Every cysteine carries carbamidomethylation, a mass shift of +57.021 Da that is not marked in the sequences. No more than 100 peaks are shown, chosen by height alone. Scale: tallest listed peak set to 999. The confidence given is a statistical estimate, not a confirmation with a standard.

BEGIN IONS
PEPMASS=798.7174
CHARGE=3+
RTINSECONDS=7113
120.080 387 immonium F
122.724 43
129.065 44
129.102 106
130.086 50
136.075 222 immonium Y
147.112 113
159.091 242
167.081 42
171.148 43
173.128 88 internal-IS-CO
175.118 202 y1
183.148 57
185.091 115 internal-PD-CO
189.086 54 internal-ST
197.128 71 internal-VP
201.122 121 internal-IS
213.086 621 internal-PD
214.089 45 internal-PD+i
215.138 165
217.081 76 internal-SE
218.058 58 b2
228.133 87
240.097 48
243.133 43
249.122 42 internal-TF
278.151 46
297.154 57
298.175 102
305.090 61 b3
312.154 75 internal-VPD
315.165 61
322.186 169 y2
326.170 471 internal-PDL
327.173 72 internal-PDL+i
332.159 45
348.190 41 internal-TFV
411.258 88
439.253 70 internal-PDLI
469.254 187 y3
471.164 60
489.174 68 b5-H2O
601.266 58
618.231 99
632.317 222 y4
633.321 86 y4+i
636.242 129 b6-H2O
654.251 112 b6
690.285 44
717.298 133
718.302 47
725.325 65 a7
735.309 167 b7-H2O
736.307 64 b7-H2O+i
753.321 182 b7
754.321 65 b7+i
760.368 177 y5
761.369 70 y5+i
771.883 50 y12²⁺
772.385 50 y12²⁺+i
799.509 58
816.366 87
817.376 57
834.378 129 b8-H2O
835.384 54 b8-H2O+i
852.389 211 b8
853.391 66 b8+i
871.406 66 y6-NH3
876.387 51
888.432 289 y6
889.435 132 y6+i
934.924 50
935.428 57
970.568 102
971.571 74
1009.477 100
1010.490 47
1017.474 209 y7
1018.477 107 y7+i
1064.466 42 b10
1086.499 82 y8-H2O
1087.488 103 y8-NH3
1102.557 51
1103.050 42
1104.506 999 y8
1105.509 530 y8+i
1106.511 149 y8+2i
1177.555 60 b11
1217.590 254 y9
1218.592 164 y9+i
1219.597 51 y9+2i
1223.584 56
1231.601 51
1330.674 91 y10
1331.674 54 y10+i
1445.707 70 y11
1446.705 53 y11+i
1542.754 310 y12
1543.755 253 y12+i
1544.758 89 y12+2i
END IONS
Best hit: CGSTTFVVPDLISEQQYFFR [99%]
Mods: only the fixed ones
Monoisotopic mass: 2393.1362 Da
Precursor error: -2.4 ppm
Bonds covered: 16 of 19
Source protein: Titin (Ttn, A2ASS6)
Residues: 17754-17773
Protein's organism: Mus musculus
Cleavage: one end was not made by the enzyme

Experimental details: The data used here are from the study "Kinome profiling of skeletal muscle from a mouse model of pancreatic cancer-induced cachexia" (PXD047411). Derived from Mus musculus. Experimental condition: strain: C57BL/6J; material: quadriceps muscle; extract: multiplexed kinase inhibitor bead enrichment. Digested with trypsin. Recorded with HCD fragmentation (instrument: Q Exactive HF).